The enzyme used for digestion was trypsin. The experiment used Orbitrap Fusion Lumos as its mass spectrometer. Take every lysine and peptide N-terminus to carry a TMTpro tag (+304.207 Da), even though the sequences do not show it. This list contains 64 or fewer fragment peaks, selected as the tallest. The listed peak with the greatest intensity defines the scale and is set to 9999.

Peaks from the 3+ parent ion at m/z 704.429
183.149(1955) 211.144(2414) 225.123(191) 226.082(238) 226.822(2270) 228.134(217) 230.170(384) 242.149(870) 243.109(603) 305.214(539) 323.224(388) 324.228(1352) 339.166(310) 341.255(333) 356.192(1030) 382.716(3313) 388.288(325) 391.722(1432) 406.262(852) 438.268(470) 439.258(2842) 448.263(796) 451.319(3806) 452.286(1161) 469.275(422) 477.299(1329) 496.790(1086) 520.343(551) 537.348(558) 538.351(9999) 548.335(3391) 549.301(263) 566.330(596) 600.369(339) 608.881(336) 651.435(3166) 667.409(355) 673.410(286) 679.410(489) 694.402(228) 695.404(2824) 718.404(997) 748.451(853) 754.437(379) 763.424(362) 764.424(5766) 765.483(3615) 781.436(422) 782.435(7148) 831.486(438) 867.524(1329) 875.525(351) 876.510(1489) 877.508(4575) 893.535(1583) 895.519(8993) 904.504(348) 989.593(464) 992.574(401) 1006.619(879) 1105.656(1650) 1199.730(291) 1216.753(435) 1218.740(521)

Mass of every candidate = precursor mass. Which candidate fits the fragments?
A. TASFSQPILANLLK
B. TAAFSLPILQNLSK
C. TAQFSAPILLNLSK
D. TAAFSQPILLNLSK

B = TAAFSLPILQNLSK.

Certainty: 0.99
Interpreted peaks:
183.149 → int LP-CO
211.144 → int LP
228.134 → int NL
242.149 → int LQ
243.109 → int QN
305.214 → tag ion
324.228 → int LPI
356.192 → int LQN
406.262 → b1
438.268 → y5-H2O 2+
451.319 → y1
452.286 → int PILQ
469.275 → int ILQN
477.299 → b2
520.343 → a3
538.351 → y2
548.335 → b3
566.330 → int PILQN
600.369 → y8-NH3 2+
608.881 → y8 2+
651.435 → y3
667.409 → a4
679.410 → int PILQNL
695.404 → b4
748.451 → y4-NH3
754.437 → a5
764.424 → b5-H2O
765.483 → y4
782.435 → b5
867.524 → a6
875.525 → y5-H2O
876.510 → y5-NH3
877.508 → b6-H2O
893.535 → y5
895.519 → b6
989.593 → y6-NH3
992.574 → b7
1006.619 → y6
1105.656 → b8
1199.730 → y8-NH3
1216.753 → y8
1218.740 → b9